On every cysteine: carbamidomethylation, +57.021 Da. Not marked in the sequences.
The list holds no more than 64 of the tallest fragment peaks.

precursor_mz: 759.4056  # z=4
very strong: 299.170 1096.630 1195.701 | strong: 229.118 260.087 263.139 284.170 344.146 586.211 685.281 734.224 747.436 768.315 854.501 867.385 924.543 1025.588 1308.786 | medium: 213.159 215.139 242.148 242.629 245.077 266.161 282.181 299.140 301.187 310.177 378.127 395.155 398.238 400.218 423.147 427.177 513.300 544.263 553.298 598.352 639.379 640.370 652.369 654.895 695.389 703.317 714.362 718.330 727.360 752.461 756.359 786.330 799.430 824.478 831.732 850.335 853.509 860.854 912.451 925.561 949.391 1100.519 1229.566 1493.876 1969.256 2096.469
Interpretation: SGDYYVTVVEDVTLGQIVATATLIIEHK (prob. 99%)
PTMs: none
Formula: C137H220N32O45
Calculated monoisotopic mass: 3033.5910 Da
Mass error: +0.7 ppm
Source protein: Glucosamine 6-phosphate N-acetyltransferase (GNPNAT1, Q96EK6)
Fragment assignments: 213.159 = int(IV), 215.139 = int(TL), 229.118 = int(VE), 242.148 = int(QI), 245.077 = int(ED), 260.087 = b3, 263.139 = int(YV), 266.161 = y2-H2O, 284.170 = y2, 299.170 = int(LGQ), 344.146 = int(VED), 395.155 = a4, 398.238 = int(GQIV), 400.218 = int(TLGQ), 423.147 = b4, 513.300 = y9 2+, 586.211 = b5, 598.352 = y11 2+, 639.379 = y5, 654.895 = y12 2+, 685.281 = b6, 747.436 = y14 2+, 752.461 = y6, 768.315 = b7-H2O, 786.330 = b7, 853.509 = y7, 854.501 = y16 2+, 867.385 = b8-H2O, 924.543 = y8, 1025.588 = y9, 1096.630 = y10, 1195.701 = y11, 1308.786 = y12, 1493.876 = y14

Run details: The sample originates from Homo sapiens. Experimental condition: run type: fraction series; material: primary fibroblasts, quiescent; genotype: mixed 1:1: Atg5 knockout and wild type with vector; method: SILAC 13C6 Arg/Lys heavy (wild type) vs light (Atg5-/-), high-pH fractionation, Q Exactive; silac mix: heavy wild type plus vector, light Atg5-/-; fraction: fraction 6. The proteins were cleaved with trypsin. Fragmented using HCD.